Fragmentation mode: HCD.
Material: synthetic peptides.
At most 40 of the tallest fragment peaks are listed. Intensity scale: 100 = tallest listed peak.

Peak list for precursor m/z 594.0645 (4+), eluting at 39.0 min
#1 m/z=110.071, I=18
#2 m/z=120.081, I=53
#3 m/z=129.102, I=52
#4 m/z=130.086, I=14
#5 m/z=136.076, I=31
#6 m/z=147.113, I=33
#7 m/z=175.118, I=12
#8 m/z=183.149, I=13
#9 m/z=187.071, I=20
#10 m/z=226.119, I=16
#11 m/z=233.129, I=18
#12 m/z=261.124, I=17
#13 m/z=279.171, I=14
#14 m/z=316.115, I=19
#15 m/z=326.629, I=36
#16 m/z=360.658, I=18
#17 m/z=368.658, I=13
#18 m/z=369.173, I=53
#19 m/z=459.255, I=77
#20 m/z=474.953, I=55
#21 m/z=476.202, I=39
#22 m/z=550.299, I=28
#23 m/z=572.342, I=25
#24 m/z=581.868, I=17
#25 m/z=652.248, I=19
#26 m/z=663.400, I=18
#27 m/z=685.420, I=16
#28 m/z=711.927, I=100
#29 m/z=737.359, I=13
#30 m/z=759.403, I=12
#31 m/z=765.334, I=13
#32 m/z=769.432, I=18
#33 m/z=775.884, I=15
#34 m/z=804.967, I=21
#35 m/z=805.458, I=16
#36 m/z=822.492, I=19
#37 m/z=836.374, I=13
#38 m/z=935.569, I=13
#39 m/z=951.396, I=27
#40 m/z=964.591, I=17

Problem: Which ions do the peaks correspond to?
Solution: y1 +K 147.11, y5 459.26, y6 +L 572.34, y7 +L 685.42, y8 +H 822.49, y9 +L 935.57, y11++ +VK 581.87, y12++ +Y 663.40, y13++ +P 711.93, y13+++ 474.95, y14++ +D 769.43, y15++ +A 804.97, y21+++ 759.40, b6 652.25, b6++ 326.63, b7 +L 765.33, b8 +A 836.37, b9 +D 951.40, b9++ 476.20, y1-H2O 129.10, y1-NH3 130.09, y8-NH3 805.46, internal AD 187.07, internal PGA 226.12, internal PY-CO 233.13, internal PY 261.12, H immonium 110.07, Y immonium 136.08

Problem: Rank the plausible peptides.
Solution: PMDHNGLADPYVKLHLLPGASK
Confidence in the match: 99%

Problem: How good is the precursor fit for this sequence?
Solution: The m/z calculates to 594.0650, so the error is -0.9 ppm.

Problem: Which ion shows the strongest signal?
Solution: Peak at m/z 711.927, assigned y13++: the last 13 residues (PYVKLHLLPGASK), charge 2+.

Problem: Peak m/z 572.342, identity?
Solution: The annotation at m/z 572.342 is y6, which stands for the last 6 residues (LPGASK), charge 1+.

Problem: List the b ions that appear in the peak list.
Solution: b6, b7, b8 and b9.